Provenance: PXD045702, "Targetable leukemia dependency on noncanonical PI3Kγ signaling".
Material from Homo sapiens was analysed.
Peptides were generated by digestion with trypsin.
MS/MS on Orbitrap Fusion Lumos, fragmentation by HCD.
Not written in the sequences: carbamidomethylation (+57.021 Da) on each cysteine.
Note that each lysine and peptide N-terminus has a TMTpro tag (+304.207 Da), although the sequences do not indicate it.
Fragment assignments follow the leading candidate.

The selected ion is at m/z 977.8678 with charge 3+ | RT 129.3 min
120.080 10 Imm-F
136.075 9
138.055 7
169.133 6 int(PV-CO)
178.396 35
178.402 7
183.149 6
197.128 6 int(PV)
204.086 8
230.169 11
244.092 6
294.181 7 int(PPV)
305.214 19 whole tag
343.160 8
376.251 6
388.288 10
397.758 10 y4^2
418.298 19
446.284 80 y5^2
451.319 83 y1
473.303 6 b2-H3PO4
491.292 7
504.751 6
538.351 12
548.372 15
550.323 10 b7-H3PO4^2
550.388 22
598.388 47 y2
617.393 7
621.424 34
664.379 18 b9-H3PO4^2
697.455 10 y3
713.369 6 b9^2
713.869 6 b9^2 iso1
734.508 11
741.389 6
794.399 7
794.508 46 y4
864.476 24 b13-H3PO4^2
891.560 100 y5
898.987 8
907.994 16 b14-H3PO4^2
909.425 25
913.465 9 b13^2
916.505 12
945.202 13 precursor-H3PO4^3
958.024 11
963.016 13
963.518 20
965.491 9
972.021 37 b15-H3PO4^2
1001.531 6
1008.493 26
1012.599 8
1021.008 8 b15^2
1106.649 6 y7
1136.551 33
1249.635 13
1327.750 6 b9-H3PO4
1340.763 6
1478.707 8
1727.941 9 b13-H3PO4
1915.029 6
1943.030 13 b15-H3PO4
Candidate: VS[+79.9663]LERLDLDLTADSQPPVFK
ID confidence: 0.90
Modified residues: phosphorylation on S2; Share of listed intensity explained: 57%; Bonds covered: 7 of 19; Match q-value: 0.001; Protein: Transcription intermediary factor 1-beta (TRIM28, Q13263); Location: 488-507; Taxon: Homo sapiens; Measured neutral mass: 2930.582 Da